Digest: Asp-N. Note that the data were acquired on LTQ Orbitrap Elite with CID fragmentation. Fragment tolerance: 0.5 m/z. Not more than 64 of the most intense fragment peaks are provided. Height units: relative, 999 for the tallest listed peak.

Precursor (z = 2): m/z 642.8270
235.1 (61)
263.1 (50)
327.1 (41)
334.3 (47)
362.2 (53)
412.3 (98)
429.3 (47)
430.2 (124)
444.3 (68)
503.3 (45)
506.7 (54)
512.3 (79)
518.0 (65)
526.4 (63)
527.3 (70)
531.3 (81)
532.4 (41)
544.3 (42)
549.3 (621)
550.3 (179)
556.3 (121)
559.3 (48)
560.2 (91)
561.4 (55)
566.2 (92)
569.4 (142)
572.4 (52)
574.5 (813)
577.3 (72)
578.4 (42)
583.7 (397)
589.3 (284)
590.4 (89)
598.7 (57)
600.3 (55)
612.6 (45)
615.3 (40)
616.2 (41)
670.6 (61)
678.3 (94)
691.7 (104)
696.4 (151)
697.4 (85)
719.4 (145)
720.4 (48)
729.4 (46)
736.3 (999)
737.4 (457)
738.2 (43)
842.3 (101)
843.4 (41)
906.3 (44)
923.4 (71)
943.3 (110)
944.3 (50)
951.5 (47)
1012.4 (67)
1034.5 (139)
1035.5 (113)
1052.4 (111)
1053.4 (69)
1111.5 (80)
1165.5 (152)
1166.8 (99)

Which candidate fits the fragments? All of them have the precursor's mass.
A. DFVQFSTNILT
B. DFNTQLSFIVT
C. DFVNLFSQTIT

It's C: DFVNLFSQTIT. How many b and y ions does each candidate match? 6 for A, 4 for B and 11 for C.

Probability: 99%
Ion assignments: 235.1 is a2, 263.1 is b2, 362.2 is b3, 444.3 is y4-H2O, 531.3 is y5-H2O, 549.3 is y5, 550.3 is y5 isotope, 572.4 is b5-NH3, 589.3 is b5, 590.4 is b5 isotope, 678.3 is y6-H2O, 696.4 is y6, 697.4 is y6 isotope, 719.4 is b6-NH3, 720.4 is b6-NH3 isotope, 736.3 is b6, 737.4 is b6 isotope, 951.5 is b8, 1034.5 is b9-H2O, 1035.5 is b9-H2O isotope, 1052.4 is b9, 1053.4 is b9 isotope, 1165.5 is b10